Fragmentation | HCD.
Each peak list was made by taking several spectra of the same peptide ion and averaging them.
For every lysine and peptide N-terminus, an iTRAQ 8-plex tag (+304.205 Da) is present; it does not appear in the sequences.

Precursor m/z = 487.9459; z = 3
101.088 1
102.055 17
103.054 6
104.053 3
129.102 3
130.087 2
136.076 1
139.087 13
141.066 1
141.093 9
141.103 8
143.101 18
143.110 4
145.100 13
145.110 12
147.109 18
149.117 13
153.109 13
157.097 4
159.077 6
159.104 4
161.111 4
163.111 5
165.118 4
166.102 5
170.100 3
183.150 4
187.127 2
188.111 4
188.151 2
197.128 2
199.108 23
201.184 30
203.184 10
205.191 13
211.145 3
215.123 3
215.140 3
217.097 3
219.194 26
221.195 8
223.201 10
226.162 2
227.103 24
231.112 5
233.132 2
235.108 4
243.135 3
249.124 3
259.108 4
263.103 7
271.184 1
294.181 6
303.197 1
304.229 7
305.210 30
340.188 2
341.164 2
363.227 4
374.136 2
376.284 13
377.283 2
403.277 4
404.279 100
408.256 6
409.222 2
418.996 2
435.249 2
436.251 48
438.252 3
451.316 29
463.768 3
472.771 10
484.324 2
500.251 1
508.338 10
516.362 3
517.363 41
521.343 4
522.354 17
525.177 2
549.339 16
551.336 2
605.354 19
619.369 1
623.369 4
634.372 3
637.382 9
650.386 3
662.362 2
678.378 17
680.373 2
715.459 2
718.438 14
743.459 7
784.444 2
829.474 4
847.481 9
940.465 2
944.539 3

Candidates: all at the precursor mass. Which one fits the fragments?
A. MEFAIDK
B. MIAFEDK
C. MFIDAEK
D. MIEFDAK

D, sequence MIEFDAK.

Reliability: 99%
Identified fragments: 102.06: imm(E), 104.05: imm(M), 226.16: y1++, 305.21: tag ion, 408.26: a1+, 436.25: b1+, 451.32: y1+, 521.34: a2+, 522.35: y2+, 549.34: b2+, 619.37: y3-H2O+, 637.38: y3+, 650.39: a3+, 678.38: b3+, 784.44: y4+, 940.47: b5+